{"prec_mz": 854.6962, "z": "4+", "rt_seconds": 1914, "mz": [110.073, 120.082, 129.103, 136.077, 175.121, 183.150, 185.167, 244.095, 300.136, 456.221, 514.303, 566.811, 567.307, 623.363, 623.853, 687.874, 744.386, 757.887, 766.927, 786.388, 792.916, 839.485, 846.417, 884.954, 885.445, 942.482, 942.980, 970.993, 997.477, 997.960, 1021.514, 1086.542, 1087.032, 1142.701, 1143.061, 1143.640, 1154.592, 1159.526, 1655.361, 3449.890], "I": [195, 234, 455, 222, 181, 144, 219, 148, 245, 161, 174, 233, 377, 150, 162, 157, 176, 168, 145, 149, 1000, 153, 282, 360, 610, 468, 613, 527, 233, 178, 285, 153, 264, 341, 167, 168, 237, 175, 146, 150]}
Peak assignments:
175.121  y1+
1154.592  y10+
744.386  y13++
792.916  y14++
942.482  y16++
970.993  y17++
1021.514  y18++
566.811  b10++
623.363  b11++
687.874  b12++
766.927  b14++
884.954  y15-H2O++
885.445  y15-NH3++
244.095  internal DQ
300.136  internal PW(ox)
110.073  imm H
120.082  imm F
942.980  y16++ isotope
Best hit: AKHQTPLLDQLETGPW(ox)PSFVSDIKQEAAHR, probability 35%; or AKHQTPLLDQLETGP(ox)WPSFVSDIKQEAAHR, probability 5%
Measured neutral mass: 3414.756 Da

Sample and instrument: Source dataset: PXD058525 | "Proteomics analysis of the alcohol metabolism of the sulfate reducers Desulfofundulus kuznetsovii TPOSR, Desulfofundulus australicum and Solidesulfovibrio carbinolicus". Experimental condition: material: cells; genotype: wild type; treatment: electron donor: ethanol; dose: 20 mM; medium: sulfate basal medium with cobalt and vitamin B12; time: mid-exponential phase. For digestion, trypsin was used. Acquisition details: instrument Orbitrap Exploris 480, fragmentation HCD.